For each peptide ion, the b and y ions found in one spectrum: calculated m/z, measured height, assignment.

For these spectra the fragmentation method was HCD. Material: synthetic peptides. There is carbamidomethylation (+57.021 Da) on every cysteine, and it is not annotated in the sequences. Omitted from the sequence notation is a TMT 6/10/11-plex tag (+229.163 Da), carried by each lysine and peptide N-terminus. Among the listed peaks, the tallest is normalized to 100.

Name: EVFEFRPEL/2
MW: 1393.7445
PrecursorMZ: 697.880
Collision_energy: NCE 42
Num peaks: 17
132.102 2 y1
261.145 5 y2
358.197 46 y3
359.213 100 b1
458.281 60 b2
514.298 6 y4
519.284 15 b6^2+
567.811 1 b7^2+
605.350 38 b3
632.332 3 b8^2+
661.367 28 y5
734.392 53 b4
790.409 3 y6
881.461 12 b5
937.478 6 y7
1036.546 8 y8
1037.562 7 b6

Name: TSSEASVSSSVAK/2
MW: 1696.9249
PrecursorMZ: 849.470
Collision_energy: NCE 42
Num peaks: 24
331.218 63 b1
376.276 100 y1
418.250 42 b2
447.313 90 y2
505.282 38 b3
546.381 26 y3
633.413 23 y4
634.325 95 b4
705.362 61 b5
720.445 21 y5
792.394 81 b6
807.477 38 y6
891.462 24 b7
906.546 9 y7
978.494 19 b8
993.578 12 y8
1064.615 9 y9
1065.526 9 b9
1152.558 12 b10
1193.657 3 y10
1251.627 5 b11
1280.690 3 y11
1322.664 5 b12
1367.722 4 y12

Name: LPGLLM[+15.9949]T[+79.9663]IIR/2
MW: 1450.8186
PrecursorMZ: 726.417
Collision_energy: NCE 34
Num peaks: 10
175.119 20 y1
288.203 10 y2
343.254 100 b1
401.287 20 y3
440.307 2 b2
555.293 3 y9^2+
610.413 11 b4
723.497 9 b5
870.532 2 b6
1109.579 11 y9

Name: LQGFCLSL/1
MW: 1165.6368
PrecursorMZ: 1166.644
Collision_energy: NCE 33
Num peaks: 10
219.134 1 y2
343.254 71 b1
471.313 86 b2
492.249 2 y4
528.334 52 b3
675.403 67 b4
824.397 5 y7
835.433 100 b5
948.517 55 b6
1035.549 37 b7

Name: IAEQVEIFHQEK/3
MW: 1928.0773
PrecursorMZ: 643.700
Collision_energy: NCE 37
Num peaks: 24
317.192 1 y3^2+
343.254 13 b1
376.276 31 y1
385.722 51 y4^2+
414.291 12 b2
459.256 10 y5^2+
505.318 54 y2
515.798 4 y6^2+
543.334 25 b3
580.319 2 y7^2+
633.377 82 y3
648.861 4 b9^2+
671.393 65 b4
712.890 4 b10^2+
758.404 1 y10^2+
770.436 75 y4
777.412 2 b11^2+
793.922 3 y11^2+
899.504 100 b6
917.504 24 y5
1012.588 38 b7
1030.588 6 y6
1159.656 25 b8
1258.699 2 y8

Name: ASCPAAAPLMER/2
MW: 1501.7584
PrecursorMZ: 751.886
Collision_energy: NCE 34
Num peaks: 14
175.119 89 y1
301.207 57 b1
388.239 37 b2
435.202 7 y3
548.270 63 b3
645.339 32 y5
716.376 43 y6
787.413 69 y7
858.450 100 y8
955.503 88 y9
1068.571 10 b9
1115.534 21 y10
1202.566 38 y11
1328.654 15 b11